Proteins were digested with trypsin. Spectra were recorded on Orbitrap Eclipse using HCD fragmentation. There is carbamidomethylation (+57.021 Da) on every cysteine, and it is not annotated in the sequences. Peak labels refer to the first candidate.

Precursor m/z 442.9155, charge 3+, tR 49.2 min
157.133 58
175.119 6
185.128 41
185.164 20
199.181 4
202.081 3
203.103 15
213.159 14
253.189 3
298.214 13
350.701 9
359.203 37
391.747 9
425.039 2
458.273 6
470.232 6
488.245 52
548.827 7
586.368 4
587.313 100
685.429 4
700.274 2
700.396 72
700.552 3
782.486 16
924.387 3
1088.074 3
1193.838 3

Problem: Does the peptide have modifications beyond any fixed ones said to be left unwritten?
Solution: No, none.

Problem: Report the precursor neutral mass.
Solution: 1325.725 Da, where the mass equals 3 times (m/z − 1.00728).

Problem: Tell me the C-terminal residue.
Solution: That is arginine (R).

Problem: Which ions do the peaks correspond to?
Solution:
- 175.119: y1
- 359.203: y3
- 458.273: y4
- 586.368: y5
- 685.429: y6
- 782.486: y7
- 391.747: y7^2+
- 548.827: y10^2+
- 203.103: a2

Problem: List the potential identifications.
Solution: TENSLPVKVPSR [near certain, 99%]
Likely interfering peptide: ALIVEPSR (2+), giving b2 185.128, b3 298.214, y4 488.245, y5 587.313, y6 700.396